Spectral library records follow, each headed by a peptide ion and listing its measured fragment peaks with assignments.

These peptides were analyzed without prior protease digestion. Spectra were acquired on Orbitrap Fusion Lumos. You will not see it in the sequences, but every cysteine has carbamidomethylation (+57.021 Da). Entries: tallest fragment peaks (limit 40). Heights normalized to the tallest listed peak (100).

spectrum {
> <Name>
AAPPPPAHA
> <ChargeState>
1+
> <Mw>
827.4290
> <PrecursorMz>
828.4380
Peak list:
[110.071:3] = Imm-H
[126.054:5]
[129.102:6]
[149.042:2]
[149.064:2]
[167.117:3] = internal PP-CO
[185.091:1]
[195.112:7] = internal PP
[209.102:1] = y2-H2O+
[212.138:1] = a3+
[226.154:2]
[227.113:8] = y2+
[240.133:7] = b3+
[266.148:7] = internal APP
[292.164:1] = internal PPP
[298.149:2] = y3+
[306.155:3] = internal PAH
[308.134:2]
[309.190:3] = a4+
[337.186:10] = b4+
[363.201:6] = internal APPP
[375.212:4]
[395.202:14] = y4+
[403.206:7] = internal PPAH
[406.243:3] = a5+
[421.217:2]
[432.259:2]
[434.239:2] = b5+
[460.253:9] = internal PPPPA
[474.243:3]
[492.254:93] = y5+
[500.260:5] = internal PPPAH
[531.282:1]
[569.318:2]
[589.307:75] = y6+
[597.312:11] = internal PPPPAH
[615.323:2]
[668.350:3]
[686.359:100] = y7+
[757.396:2] = y8+
}
Estimated confidence: 99%

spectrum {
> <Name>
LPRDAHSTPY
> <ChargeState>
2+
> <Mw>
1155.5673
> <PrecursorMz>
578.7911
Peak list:
[110.071:2] = Imm-H
[129.102:6]
[199.107:2] = internal TP
[279.133:100] = y2+
[380.177:4] = y3+
[431.190:4]
[482.270:4] = b4+
[543.830:2]
[553.307:2] = b5+
[658.372:2]
[662.369:16] = a6+
[690.366:38] = b6+
[732.379:3]
[734.412:2]
[749.402:6] = a7+
[759.388:16] = b7-H2O+
[777.398:27] = b7+
[806.426:3]
[816.404:7]
[832.443:7]
[833.427:3]
[834.418:30]
[842.424:10]
[843.416:2]
[848.433:3]
[850.450:34] = a8+
[860.434:70] = b8-H2O+
[878.445:84] = b8+
[931.471:10]
[957.485:6] = b9-H2O+
[975.497:2] = b9+
[993.506:2]
[1043.484:5] = y9+
[1094.530:2]
[1102.542:2]
[1112.544:9]
[1120.549:33]
[1138.559:9]
[1156.136:2]
[1156.567:38] = parent+
}
Estimated confidence: 99%

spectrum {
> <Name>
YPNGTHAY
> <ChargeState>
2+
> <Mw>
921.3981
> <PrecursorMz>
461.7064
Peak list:
[110.071:6] = Imm-H
[119.049:2]
[129.102:8]
[136.075:49] = Imm-Y
[140.118:2]
[147.044:4]
[182.081:6] = y1+
[209.103:3] = internal HA
[212.103:3] = internal PN
[233.128:7] = a2+
[243.153:2]
[253.117:5] = y2+
[261.122:4] = b2+
[296.135:2] = internal GTH
[359.027:3]
[367.170:2] = internal GTHA
[371.168:3] = b7++
[390.175:9] = y3+
[410.177:5] = internal NGTH
[453.219:2]
[479.234:7]
[481.213:8]
[489.217:2]
[507.230:28] = internal PNGTH
[508.548:2]
[548.244:12] = y5+
[550.271:2]
[560.254:2]
[578.267:19] = internal PNGTHA
[596.275:8]
[628.235:2]
[642.297:10] = a6+
[645.259:7] = y6-NH3+
[662.287:34] = y6+
[670.291:15] = b6+
[673.258:2]
[741.328:2] = b7+
[742.316:13] = y7-NH3+
[759.339:100] = y7+
[794.434:4]
}
Estimated confidence: 99%